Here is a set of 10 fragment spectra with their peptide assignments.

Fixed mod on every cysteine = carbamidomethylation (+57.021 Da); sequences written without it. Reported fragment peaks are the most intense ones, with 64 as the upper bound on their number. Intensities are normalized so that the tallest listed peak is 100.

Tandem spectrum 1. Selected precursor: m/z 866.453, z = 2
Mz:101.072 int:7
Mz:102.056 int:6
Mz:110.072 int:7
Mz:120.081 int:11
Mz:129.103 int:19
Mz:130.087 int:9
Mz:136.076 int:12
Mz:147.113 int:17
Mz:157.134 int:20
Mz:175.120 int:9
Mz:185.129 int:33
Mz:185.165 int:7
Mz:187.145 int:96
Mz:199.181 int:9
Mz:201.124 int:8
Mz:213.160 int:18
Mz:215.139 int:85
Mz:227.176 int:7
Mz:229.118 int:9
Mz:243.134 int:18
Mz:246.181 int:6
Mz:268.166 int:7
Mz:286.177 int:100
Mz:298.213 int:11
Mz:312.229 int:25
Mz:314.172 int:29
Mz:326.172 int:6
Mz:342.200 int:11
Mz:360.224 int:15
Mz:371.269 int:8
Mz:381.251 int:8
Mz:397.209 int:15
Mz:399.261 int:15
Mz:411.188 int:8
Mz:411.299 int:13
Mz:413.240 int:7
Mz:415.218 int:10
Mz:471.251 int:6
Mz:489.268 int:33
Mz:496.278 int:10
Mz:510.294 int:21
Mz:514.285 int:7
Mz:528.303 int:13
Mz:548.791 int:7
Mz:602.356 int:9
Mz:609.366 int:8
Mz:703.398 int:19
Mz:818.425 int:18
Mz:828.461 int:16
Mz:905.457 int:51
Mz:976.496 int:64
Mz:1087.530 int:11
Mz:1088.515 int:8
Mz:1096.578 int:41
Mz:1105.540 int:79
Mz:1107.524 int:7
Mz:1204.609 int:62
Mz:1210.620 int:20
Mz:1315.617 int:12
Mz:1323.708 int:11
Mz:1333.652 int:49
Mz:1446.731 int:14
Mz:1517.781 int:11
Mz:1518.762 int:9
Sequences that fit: {"TIALEVEASDTIENVK": 0.99}
Peak assignments: 102.056 immonium E | 129.103 y1-H2O | 130.087 y1-NH3 | 147.113 y1 | 157.134 internal IA-CO | 185.129 internal IA | 187.145 a2 | 201.124 internal EV-CO | 215.139 b2 | 229.118 internal EV | 243.134 internal LE | 246.181 y2 | 268.166 b3-H2O | 286.177 b3 | 298.213 internal IAL | 314.172 internal ALE | 342.200 internal LEV | 360.224 y3 | 371.269 a4 | 381.251 b4-H2O | 399.261 b4 | 413.240 internal ALEV | 489.268 y4 | 510.294 b5-H2O | 528.303 b5 | 602.356 y5 | 609.366 b6-H2O | 703.398 y6 | 818.425 y7 | 905.457 y8 | 976.496 y9 | 1087.530 y10-H2O | 1088.515 y10-NH3 | 1105.540 y10 | 1204.609 y11 | 1333.652 y12 | 1446.731 y13 | 1517.781 y14

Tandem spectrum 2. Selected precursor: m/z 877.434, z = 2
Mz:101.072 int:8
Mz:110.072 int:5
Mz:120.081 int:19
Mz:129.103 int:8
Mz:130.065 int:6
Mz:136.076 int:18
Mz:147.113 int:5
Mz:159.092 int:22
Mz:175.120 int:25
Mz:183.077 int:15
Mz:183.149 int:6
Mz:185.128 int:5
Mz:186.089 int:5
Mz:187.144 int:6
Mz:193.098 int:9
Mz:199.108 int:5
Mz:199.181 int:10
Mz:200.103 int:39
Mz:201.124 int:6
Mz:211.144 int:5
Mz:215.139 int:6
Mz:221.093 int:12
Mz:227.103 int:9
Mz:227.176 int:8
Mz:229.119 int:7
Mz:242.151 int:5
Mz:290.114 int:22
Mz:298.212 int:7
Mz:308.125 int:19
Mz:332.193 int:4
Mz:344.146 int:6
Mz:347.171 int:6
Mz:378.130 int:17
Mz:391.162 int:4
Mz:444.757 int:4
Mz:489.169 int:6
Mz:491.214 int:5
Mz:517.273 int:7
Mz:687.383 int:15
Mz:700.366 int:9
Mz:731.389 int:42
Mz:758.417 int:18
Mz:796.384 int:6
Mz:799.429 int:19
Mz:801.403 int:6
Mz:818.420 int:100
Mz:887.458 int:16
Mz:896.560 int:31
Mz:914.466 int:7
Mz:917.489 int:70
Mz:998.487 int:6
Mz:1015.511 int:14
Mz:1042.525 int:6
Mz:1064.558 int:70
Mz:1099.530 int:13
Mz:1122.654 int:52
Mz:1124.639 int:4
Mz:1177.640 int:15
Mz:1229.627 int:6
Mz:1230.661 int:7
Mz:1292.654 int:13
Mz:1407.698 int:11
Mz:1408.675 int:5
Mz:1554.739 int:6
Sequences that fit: {"AQFDDLFVSPMQTVR": 0.99}
Peak assignments: 101.072 immonium Q | 120.081 immonium F | 175.120 y1 | 183.077 b2-NH3 | 200.103 b2 | 201.124 internal TV | 229.119 internal DL | 344.146 internal DDL | 347.171 b3 | 378.130 internal FDD | 391.162 internal QFD | 491.214 internal FDDL | 731.389 y6 | 818.420 y7 | 917.489 y8 | 1064.558 y9 | 1177.640 y10 | 1407.698 y12

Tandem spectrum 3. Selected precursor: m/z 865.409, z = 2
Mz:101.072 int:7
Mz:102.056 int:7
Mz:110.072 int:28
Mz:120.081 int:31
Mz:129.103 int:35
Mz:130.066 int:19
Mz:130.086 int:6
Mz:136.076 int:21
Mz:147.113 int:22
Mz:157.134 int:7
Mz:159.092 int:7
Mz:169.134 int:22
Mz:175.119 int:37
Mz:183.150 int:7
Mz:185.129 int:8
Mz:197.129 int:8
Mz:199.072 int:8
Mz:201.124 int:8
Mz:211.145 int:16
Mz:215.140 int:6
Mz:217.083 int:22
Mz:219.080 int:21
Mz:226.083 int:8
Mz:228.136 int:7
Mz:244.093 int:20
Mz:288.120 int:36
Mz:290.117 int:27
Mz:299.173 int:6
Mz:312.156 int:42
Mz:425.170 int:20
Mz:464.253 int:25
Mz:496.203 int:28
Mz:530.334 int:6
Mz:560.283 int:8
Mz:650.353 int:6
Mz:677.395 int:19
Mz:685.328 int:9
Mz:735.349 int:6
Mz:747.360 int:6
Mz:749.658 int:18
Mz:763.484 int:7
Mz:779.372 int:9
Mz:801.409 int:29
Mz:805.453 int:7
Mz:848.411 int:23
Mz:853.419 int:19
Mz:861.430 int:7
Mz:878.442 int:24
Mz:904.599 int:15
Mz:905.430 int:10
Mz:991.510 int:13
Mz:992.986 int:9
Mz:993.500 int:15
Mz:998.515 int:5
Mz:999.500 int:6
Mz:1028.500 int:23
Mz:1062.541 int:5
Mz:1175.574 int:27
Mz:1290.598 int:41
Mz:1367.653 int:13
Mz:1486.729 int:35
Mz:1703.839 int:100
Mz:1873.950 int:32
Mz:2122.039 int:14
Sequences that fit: {"ENPVDFGSYASVGPYK": 0.90}
Peak assignments: 102.056 a1 | 120.081 immonium F | 129.103 y1-H2O | 130.086 y1-NH3 | 136.076 immonium Y | 147.113 y1 | 226.083 b2-H2O | 244.093 b2 | 312.156 internal PVD | 464.253 y4 | 650.353 y6 | 735.349 y14-NH3++ | 1028.500 y10 | 1175.574 y11 | 1290.598 y12 | 1486.729 y14

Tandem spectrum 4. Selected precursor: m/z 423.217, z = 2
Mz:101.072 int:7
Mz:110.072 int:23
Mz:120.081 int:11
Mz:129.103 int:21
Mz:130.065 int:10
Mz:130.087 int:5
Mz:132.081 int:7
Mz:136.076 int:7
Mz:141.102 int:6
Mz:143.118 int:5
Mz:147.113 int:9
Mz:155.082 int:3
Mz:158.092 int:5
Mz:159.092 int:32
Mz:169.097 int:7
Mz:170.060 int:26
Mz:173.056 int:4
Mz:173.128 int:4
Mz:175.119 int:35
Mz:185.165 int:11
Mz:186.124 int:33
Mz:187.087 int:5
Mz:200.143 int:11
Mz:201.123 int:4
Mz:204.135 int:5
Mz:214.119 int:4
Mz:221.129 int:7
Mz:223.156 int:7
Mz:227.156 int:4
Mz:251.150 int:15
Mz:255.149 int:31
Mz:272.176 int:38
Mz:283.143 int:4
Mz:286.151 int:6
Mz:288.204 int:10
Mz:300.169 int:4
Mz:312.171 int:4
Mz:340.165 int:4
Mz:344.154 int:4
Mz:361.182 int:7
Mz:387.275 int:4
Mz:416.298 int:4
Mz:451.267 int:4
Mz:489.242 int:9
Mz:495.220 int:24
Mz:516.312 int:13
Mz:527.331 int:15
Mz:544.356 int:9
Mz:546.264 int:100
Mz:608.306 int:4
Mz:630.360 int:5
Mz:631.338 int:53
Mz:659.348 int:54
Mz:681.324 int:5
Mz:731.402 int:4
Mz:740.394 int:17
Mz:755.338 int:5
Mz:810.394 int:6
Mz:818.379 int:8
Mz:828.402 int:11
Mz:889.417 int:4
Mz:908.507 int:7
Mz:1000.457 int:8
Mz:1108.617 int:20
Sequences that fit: {"WLGQADR": 0.99}
Peak assignments: 101.072 immonium Q | 158.092 y1-NH3 | 159.092 immonium W | 175.119 y1 | 272.176 a2 | 300.169 b2 | 344.154 y3-NH3 | 361.182 y3 | 489.242 y4 | 546.264 y5 | 659.348 y6

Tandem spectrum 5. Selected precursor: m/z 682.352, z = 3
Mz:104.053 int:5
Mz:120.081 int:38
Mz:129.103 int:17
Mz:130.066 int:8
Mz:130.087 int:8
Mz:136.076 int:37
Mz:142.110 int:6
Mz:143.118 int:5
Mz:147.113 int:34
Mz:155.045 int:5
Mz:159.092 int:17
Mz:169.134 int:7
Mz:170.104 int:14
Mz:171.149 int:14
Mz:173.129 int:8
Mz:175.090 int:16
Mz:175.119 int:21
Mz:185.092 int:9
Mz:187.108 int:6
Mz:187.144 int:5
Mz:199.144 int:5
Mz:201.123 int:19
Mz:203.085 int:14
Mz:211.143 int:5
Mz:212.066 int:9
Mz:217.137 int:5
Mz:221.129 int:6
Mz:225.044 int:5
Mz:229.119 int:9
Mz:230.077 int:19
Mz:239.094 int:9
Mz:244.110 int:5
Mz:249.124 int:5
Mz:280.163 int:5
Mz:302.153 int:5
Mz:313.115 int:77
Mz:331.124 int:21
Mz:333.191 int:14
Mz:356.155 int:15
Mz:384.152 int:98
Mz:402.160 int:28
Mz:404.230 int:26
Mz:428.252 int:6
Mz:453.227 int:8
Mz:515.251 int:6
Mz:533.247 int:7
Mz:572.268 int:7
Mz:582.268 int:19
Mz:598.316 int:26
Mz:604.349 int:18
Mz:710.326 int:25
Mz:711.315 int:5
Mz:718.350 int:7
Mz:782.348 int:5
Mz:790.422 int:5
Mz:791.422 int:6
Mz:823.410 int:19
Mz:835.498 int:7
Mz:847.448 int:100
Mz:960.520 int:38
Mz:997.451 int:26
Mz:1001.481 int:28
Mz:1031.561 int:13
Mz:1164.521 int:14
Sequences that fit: {"VVPSSAIAAIAPWAEYM(+15.99)PR": 0.90}
Peak assignments: 104.053 immonium M | 136.076 immonium Y | 159.092 immonium W | 171.149 a2 | 175.119 y1 | 199.144 b2 | 356.155 y5++ | 533.247 y8++ | 582.268 y4 | 711.315 y5 | 718.350 y6-CH4SO | 782.348 y6 | 823.410 y15-NH3++ | 1001.481 y8-CH4SO

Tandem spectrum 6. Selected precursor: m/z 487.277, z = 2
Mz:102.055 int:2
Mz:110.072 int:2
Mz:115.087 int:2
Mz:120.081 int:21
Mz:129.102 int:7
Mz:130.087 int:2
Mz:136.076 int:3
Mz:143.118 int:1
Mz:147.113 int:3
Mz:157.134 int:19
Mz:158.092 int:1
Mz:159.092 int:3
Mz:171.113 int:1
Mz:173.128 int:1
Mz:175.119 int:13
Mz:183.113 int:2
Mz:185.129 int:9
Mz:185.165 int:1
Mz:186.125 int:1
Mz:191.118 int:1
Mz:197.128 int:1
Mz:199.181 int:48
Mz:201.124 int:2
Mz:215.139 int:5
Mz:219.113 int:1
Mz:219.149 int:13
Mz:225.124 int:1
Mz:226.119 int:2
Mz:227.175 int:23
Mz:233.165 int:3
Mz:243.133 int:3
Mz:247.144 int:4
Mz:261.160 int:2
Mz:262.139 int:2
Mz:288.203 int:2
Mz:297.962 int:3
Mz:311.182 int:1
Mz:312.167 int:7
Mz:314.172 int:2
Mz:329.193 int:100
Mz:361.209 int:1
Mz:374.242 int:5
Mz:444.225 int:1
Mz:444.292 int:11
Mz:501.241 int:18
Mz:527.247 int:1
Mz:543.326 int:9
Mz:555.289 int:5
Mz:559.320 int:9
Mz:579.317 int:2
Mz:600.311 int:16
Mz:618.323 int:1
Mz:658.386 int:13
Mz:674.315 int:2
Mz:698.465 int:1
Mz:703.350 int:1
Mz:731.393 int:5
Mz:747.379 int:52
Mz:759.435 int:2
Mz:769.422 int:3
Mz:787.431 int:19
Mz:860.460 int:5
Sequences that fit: {"IIFVGDPGR": 0.99}
Peak assignments: 120.081 immonium F | 158.092 y1-NH3 | 175.119 y1 | 199.181 a2 | 219.149 internal FV-CO | 227.175 b2 | 233.165 internal IF-CO | 247.144 internal FV | 261.160 internal IF | 311.182 y3-H2O | 312.167 y3-NH3 | 329.193 y3 | 374.242 b3 | 444.225 y4 | 501.241 y5 | 600.311 y6 | 747.379 y7 | 860.460 y8

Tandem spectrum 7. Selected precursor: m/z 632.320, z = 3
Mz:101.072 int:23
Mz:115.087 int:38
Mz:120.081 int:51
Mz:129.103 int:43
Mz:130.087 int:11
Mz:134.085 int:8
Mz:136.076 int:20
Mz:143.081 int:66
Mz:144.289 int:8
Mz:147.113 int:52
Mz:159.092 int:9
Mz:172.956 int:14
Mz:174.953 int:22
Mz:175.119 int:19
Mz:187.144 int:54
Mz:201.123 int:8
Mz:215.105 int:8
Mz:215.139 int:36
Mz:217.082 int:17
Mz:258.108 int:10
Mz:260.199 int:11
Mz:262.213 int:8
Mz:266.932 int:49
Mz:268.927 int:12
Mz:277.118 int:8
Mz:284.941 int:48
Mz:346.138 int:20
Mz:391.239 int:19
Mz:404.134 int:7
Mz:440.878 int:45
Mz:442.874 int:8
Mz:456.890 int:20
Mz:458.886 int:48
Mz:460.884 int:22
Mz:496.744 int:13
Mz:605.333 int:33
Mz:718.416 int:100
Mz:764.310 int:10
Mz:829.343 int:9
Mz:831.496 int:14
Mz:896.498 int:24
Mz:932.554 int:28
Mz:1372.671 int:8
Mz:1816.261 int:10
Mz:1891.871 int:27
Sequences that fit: {"AADTFEEAQTLLDVMLK": 0.99}
Peak assignments: 101.072 immonium Q | 115.087 a2 | 120.081 immonium F | 129.103 y1-H2O | 130.087 y1-NH3 | 143.081 b2 | 147.113 y1 | 258.108 b3 | 260.199 y2 | 391.239 y3 | 605.333 y5 | 718.416 y6 | 764.310 b7 | 831.496 y7 | 932.554 y8

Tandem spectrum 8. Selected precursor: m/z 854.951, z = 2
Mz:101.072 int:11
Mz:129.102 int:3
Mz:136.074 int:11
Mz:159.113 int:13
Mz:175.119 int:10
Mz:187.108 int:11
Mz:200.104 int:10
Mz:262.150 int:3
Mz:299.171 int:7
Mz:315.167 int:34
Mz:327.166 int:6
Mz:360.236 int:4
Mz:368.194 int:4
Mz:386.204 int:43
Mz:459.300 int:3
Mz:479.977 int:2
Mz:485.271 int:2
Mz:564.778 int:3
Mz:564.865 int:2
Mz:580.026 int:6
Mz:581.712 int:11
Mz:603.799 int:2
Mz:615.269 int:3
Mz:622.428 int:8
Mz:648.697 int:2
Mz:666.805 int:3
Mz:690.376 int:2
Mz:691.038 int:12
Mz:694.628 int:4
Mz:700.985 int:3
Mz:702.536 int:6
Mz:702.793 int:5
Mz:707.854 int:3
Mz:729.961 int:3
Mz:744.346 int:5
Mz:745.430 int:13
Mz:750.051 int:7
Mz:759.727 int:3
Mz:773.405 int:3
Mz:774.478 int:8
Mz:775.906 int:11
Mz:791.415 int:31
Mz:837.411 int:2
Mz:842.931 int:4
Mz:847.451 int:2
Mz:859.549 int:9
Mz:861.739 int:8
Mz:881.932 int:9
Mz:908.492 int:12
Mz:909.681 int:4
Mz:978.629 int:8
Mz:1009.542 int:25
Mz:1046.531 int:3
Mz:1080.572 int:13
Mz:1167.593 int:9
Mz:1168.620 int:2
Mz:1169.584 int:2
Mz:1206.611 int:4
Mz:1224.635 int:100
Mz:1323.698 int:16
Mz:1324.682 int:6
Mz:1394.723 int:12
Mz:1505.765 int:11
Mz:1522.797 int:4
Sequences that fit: {"SVQAVGSATYSAQVGKR": 0.99}
Peak assignments: 101.072 immonium Q | 136.074 immonium Y | 159.113 a2 | 175.119 y1 | 187.108 b2 | 200.104 internal QA | 299.171 internal VQA | 315.167 b3 | 360.236 y3 | 368.194 b4-H2O | 386.204 b4 | 459.300 y4 | 485.271 b5 | 745.430 y7 | 908.492 y8 | 1009.542 y9 | 1080.572 y10 | 1206.611 y12-H2O | 1224.635 y12 | 1323.698 y13 | 1394.723 y14 | 1505.765 y15-NH3 | 1522.797 y15

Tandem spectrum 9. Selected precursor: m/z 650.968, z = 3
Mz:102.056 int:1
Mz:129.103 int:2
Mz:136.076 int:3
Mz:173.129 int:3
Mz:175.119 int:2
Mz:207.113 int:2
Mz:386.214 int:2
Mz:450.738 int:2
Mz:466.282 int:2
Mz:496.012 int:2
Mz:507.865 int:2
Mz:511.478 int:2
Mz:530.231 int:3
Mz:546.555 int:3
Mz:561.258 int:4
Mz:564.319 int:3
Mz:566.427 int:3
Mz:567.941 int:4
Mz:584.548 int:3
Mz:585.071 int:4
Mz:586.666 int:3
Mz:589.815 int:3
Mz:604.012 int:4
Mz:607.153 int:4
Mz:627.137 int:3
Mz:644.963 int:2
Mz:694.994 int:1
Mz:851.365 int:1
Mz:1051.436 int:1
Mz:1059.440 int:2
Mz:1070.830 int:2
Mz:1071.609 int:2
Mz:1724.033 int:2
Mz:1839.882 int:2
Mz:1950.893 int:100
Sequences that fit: {"AYSRDEEAEEQNTRPR": 0.90}
Peak assignments: 102.056 immonium E | 136.076 immonium Y | 175.119 y1 | 207.113 a2 | 386.214 y6++ | 450.738 y7++ | 644.963 parent-H2O+++ | 1051.436 b9 | 1950.893 parent

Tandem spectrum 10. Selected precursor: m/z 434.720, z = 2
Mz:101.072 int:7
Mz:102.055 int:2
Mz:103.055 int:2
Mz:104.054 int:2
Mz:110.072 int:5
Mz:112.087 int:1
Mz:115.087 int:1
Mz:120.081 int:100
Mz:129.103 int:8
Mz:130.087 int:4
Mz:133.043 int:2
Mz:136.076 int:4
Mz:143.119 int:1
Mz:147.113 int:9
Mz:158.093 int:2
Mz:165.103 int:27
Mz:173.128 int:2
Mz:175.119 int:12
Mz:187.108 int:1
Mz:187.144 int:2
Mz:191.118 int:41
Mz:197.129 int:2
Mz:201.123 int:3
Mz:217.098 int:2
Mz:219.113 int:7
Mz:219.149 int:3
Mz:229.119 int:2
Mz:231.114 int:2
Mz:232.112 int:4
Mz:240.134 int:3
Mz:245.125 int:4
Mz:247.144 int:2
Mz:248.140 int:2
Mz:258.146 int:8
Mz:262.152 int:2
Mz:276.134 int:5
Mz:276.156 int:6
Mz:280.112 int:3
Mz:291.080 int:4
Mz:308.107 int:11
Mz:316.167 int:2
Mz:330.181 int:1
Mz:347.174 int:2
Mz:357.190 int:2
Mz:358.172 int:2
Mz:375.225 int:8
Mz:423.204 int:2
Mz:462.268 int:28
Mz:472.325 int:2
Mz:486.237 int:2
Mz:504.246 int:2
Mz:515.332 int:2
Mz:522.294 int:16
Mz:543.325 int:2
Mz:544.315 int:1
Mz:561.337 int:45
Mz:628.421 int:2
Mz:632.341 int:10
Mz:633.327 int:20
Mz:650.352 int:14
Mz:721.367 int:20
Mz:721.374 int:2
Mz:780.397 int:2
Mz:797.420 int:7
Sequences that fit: {"FCVSISR": 0.98}
Peak assignments: 112.087 immonium R-NH3 | 120.081 immonium F | 133.043 immonium C(cam) | 158.093 y1-NH3 | 173.128 internal SI-CO | 175.119 y1 | 187.108 internal VS | 201.123 internal SI | 245.125 y2-NH3 | 262.152 y2 | 280.112 a2 | 308.107 b2 | 462.268 y4 | 543.325 y5-H2O | 544.315 y5-NH3 | 561.337 y5 | 721.367 y6

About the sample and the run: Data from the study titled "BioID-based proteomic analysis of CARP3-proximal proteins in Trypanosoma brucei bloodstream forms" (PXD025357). Species: Trypanosoma brucei. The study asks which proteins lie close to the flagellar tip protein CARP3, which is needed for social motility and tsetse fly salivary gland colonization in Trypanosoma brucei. The sample was digested using trypsin. Source instrument: Q Exactive. Fragment peaks have been charge-reduced to 1+ wherever their charge could be determined.